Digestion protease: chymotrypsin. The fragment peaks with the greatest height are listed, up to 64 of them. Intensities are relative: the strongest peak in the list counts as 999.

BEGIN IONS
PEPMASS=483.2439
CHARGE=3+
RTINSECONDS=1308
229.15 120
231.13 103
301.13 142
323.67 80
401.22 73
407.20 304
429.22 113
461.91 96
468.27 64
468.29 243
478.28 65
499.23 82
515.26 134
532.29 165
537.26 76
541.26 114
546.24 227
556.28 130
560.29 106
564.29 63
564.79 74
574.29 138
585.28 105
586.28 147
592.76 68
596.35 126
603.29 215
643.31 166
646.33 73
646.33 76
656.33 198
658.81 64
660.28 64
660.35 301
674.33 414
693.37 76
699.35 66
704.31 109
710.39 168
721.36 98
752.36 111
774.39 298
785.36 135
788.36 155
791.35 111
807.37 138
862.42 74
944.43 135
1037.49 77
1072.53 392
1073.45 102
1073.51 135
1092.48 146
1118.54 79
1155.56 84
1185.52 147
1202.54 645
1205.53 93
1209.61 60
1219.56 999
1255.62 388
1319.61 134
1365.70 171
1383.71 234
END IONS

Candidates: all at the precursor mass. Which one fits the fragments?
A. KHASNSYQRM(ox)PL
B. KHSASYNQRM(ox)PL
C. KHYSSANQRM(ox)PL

C fits best. A count of matched b and y ions gives 8 for A, 10 for B and 12 for C.

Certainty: near certain, 99%
Identified fragments: 229.15 (y2); 301.13 (int. HY); 401.22 (a3); 429.22 (b3); 461.91 (precursor-64^3); 468.29 (y4-64); 499.23 (b4-17); 515.26 (y4-17); 532.29 (y4); 546.24 (int. NQRM(ox)); 585.28 (b5-18); 596.35 (y5-64); 603.29 (b5); 643.31 (y5-17); 646.33 (a6); 656.33 (b6-18); 658.81 (b11^2); 660.35 (y5); 674.33 (b6); 710.39 (y6-64); 774.39 (y6); 788.36 (b7); 1072.53 (b9); 1155.56 (b10-64); 1202.54 (b10-17); 1219.56 (b10); 1255.62 (y11-64); 1319.61 (y11)